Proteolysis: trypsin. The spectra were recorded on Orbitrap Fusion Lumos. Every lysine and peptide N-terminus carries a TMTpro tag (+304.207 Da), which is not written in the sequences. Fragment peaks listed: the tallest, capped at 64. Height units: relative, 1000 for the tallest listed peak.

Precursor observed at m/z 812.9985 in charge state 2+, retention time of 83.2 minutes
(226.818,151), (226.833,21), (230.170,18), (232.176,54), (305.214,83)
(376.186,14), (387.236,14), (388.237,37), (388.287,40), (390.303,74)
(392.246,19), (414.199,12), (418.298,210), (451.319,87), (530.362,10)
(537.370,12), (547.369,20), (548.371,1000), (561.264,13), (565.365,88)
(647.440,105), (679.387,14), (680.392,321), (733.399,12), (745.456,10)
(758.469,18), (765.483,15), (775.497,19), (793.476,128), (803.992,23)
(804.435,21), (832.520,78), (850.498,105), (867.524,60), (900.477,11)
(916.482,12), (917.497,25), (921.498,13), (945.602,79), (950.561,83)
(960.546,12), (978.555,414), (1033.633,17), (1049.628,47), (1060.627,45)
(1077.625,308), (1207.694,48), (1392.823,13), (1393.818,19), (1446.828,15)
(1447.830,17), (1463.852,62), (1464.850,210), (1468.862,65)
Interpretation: LFDLGQVPK
How sure: almost certain
Other possibilities: n/a
Modified residues: only the fixed ones; Chemical formula: C64[13C]14H127N13[15N]4O19; Theoretical neutral mass: 1623.9845 Da; Precursor error: -1.3 ppm; Backbone bonds with an ion: 8 of 8; Precursor neutral mass: 1623.982 Da
Fragment annotation: tag ion at 305.21; int FDL at 376.19; a1 at 390.30; int DLGQ at 414.20; b1 at 418.30; y1 at 451.32; y2-H2O at 530.36; a2 at 537.37; y2 at 548.37; b2 at 565.37; y3 at 647.44; b3 at 680.39; y4-NH3 at 758.47; a4 at 765.48; y4 at 775.50; b4 at 793.48; prec-H2O 2+ at 803.99; y5 at 832.52; b5 at 850.50; y6 at 945.60; a6 at 950.56; b6-H2O at 960.55; b6 at 978.56; a7 at 1049.63; y7 at 1060.63; b7 at 1077.63; y8 at 1207.69